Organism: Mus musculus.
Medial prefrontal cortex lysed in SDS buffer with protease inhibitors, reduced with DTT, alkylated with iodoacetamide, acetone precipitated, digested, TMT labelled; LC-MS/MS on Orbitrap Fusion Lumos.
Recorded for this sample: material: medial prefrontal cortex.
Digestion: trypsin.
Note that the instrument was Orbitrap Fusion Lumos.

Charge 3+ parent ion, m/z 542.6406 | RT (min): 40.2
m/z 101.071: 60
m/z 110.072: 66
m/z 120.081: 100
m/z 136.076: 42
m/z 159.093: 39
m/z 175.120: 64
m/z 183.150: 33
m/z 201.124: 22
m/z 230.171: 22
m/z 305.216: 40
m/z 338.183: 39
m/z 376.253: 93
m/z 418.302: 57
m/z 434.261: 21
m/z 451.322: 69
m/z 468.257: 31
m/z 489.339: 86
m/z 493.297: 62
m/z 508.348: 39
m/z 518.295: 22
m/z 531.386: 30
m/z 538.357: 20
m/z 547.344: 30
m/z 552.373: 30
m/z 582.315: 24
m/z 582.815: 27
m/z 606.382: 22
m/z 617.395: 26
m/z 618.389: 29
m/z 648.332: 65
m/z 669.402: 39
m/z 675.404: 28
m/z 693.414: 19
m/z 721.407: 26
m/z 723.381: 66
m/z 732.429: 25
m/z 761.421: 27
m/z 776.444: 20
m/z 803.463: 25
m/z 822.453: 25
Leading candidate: (+304.21)-TSLSTALSSGLER
Certainty: 0.99
Other candidates: none
Elemental formula: C62[13C]7H121N17[15N]2O25 | Theoretical neutral mass: 1624.8957 Da | Precursor mass error: +2.7 ppm | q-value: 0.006 | Neutral mass: 1624.900 Da | Stretches of unproven order: T1-S2, T5-A6, S8-E12
Fragment matches: 175.120 [y1]; 305.216 [whole tag]; 493.297 [b2]; 606.382 [b3]; 648.332 [y6]; 675.404 [b4-18]; 693.414 [b4]; 761.421 [y7]; 776.444 [b5-18]